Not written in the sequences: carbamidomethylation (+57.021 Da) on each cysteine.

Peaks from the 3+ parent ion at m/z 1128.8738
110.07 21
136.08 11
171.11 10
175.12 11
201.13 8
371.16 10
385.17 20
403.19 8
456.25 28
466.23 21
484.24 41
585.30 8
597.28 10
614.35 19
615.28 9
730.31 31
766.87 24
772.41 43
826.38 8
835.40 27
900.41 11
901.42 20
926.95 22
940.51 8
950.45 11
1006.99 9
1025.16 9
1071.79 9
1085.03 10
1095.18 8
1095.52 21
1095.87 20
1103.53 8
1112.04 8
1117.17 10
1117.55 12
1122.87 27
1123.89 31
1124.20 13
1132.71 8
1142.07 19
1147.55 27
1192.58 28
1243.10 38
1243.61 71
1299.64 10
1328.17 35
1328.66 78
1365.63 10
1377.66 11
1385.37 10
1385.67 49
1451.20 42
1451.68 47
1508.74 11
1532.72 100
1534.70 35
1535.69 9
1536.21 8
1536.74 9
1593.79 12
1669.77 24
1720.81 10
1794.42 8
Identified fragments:
- 175.12: y1
- 614.35: y5
- 772.41: y7
- 1103.53: y10
- 1532.72: y15
- 766.87: y15++
- 1669.77: y16
- 835.40: y16++
- 950.45: y18++
- 1006.99: y19++
- 1085.03: y21++
- 1142.07: y22++
- 1192.58: y23++
- 1243.10: y24++
- 1299.64: y25++
- 1328.17: y26++
- 1385.67: y27++
- 1451.20: y28++
- 1536.21: y30++
- 371.16: b4
- 484.24: b5
- 615.28: b6
- 730.31: b7
- 900.41: b9
- 926.95: b18++
- 826.38: y16-H2O++
- 466.23: b5-H2O
- 597.28: b6-H2O
- 171.11: a2
- 456.25: a5
- 1122.87: precursor-H2O+++
- 110.07: imm H
- 1243.61: y24++ isotope
Rank 1: TPDGLMDGLTTNGVLVMHPAGGFSEDSAPGVWR
Assignment confidence: confident, 99%
Modified residues: none
Theoretical neutral mass: 3383.5915 Da
Precursor error: +2.4 ppm
Share of listed intensity explained: 62%
Bonds covered: 18 of 32
Protein: E3 ubiquitin-protein ligase pellino homolog 3 (PELI3, Q8N2H9)
Species: Homo sapiens

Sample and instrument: Sampled organism(s): Homo sapiens. enzyme=trypsin. The fragments were produced by HCD.